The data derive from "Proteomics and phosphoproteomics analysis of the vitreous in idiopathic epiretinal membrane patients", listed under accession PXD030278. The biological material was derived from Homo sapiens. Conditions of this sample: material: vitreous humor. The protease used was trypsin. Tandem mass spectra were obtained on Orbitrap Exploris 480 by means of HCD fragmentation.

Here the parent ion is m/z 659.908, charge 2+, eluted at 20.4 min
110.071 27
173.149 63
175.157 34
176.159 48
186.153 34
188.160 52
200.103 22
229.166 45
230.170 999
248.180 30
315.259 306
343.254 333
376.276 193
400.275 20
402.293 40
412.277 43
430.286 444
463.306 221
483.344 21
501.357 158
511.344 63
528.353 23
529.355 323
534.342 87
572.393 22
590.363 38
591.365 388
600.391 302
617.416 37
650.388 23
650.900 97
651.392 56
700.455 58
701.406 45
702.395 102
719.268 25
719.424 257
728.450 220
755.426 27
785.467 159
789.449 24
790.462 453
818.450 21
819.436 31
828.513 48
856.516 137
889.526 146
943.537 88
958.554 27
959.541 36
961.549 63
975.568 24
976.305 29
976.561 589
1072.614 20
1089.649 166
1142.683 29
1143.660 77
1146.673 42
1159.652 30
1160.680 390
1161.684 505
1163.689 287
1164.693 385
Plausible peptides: {"(tmt)-ISVAQGASK(tmt)": 0.99}
Modifications: a TMT 6/10/11-plex tag on the N-terminus and a TMT 6/10/11-plex tag on K9 | Intensity explained: 71% | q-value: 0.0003 | Protein: IgGFc-binding protein (FCGBP, Q9Y6R7) | Organism: Homo sapiens | Measured neutral mass: 1317.801 Da | Residues whose order the peaks leave open: none
Annotation:
110.071 27 n/a
173.149 63 n/a
175.157 34 n/a
176.159 48 n/a
186.153 34 n/a
188.160 52 n/a
200.103 22 internal-AQ
229.166 45 n/a
230.170 999 whole tag
248.180 30 n/a
315.259 306 a1+
343.254 333 b1+
376.276 193 y1+
400.275 20 n/a
402.293 40 a2+
412.277 43 b2-H2O+
430.286 444 b2+
463.306 221 y2+
483.344 21 n/a
501.357 158 a3+
511.344 63 b3-H2O+
528.353 23 n/a
529.355 323 b3+
534.342 87 y3+
572.393 22 a4+
590.363 38 n/a
591.365 388 y4+
600.391 302 b4+
617.416 37 n/a
650.388 23 n/a
650.900 97 precursor-H2O++
651.392 56 precursor-NH3++
700.455 58 a5+
701.406 45 y5-H2O+
702.395 102 y5-NH3+
719.268 25 n/a
719.424 257 y5+
728.450 220 b5+
755.426 27 n/a
785.467 159 b6+
789.449 24 n/a
790.462 453 y6+
818.450 21 n/a
819.436 31 n/a
828.513 48 a7+
856.516 137 b7+
889.526 146 y7+
943.537 88 b8+
958.554 27 y8-H2O+
959.541 36 y8-NH3+
961.549 63 n/a
975.568 24 n/a
976.305 29 n/a
976.561 589 y8+
1072.614 20 n/a
1089.649 166 n/a
1142.683 29 n/a
1143.660 77 n/a
1146.673 42 n/a
1159.652 30 n/a
1160.680 390 n/a
1161.684 505 n/a
1163.689 287 n/a
1164.693 385 n/a